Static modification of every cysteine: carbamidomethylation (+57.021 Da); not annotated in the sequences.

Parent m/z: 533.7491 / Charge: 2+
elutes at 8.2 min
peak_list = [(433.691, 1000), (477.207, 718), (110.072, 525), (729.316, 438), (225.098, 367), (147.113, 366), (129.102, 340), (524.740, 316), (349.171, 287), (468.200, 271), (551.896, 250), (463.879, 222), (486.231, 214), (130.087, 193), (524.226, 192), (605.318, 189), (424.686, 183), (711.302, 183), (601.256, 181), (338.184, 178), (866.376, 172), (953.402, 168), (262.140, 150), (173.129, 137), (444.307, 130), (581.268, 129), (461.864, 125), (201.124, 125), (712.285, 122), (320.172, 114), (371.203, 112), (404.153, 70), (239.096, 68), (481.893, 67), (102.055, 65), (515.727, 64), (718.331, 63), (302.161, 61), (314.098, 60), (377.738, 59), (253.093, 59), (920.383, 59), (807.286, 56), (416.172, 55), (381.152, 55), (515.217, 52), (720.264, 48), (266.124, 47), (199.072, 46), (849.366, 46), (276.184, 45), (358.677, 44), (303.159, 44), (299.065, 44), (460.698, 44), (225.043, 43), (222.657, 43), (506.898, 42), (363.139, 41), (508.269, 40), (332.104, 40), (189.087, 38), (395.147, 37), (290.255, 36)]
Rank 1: ISHQDHSDK [confident, 99%]
Modifications: none | Molecular formula: C43H67N15O17 | Monoisotopic mass: 1065.4839 Da | Mass error: -0.3 ppm | Matched intensity: 74% | Protein: Citron Rho-interacting kinase (CIT, O14578) | Position in protein: 840-848 | Species: Homo sapiens | Neutral mass: 1065.484 Da | Stretches of unproven order: none
Fragment matches:
147.113: y1 +K
262.140: y2 +D
349.171: y3 +S
486.231: y4 +H
601.256: y5 +D
729.316: y6 +Q
866.376: y7 +H
433.691: y7^2
953.402: y8 +S
477.207: y8^2
201.124: b2 +IS
338.184: b3 +H
581.268: b5 +QD
718.331: b6 +H
920.383: b8 +SD
460.698: b8^2
129.102: y1-H2O
130.087: y1-NH3
711.302: y6-H2O
712.285: y6-NH3
424.686: y7-H2O^2
468.200: y8-H2O^2
320.172: b3-H2O
173.129: a2
524.740: precursor-H2O^2
225.098: int. SH
253.093: int. DH
266.124: int. HQ
381.152: int. HQD
110.072: immonium H

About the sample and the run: Organism(s): Homo sapiens. Sample details: material: cell line; strain: IOSE7576. The digestion used trypsin. Spectra were acquired by HCD fragmentation.